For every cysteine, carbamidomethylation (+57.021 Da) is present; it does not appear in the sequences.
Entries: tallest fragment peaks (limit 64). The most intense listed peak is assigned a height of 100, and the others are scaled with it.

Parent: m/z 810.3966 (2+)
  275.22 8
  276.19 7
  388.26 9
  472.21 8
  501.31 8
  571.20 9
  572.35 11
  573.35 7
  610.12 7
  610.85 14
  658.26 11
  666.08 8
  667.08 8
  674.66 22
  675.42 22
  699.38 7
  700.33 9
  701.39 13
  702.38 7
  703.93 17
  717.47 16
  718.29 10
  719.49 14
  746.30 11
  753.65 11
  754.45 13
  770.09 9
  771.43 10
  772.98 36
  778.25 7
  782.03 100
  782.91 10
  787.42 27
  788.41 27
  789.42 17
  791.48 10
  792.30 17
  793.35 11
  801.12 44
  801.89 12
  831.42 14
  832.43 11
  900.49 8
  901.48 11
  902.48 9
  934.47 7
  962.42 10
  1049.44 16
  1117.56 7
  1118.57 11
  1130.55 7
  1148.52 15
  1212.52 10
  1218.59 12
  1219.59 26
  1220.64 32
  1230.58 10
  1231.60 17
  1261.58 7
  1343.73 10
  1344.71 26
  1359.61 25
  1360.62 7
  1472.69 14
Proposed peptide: DGWIVDYIHIFGQG
Certainty: 99%
Modified residues: none; Formula: C77H106N18O21; Error: +0.4 ppm; Intensity explained: 24%; Backbone bonds with an ion: 8 of 13; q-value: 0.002; Precursor neutral mass: 1618.779 Da; Cleavage: one end was not made by the enzyme; Stretches of unproven order: D1-W3, D6-Y7, H9-I10, G12-Q13
Peak assignments: 472.21 [b4] | 571.20 [b5] | 658.26 [y6] | 771.43 [y7] | 772.98 [b13^2] | 801.12 [parent-18^2] | 831.42 [b7-18] | 962.42 [b8] | 1049.44 [y9] | 1130.55 [y10-18] | 1148.52 [y10] | 1212.52 [b10] | 1261.58 [y11] | 1359.61 [b11] | 1360.62 [b11+i]

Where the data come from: Experimental condition: run type: standard; material: synthetic tryptic peptide pool. The instrument in this experiment was Orbitrap Fusion ETD; ions were fragmented by CID. Low-resolution MS/MS; allow 0.5 m/z on fragment masses. Origin: chemical peptide synthesis.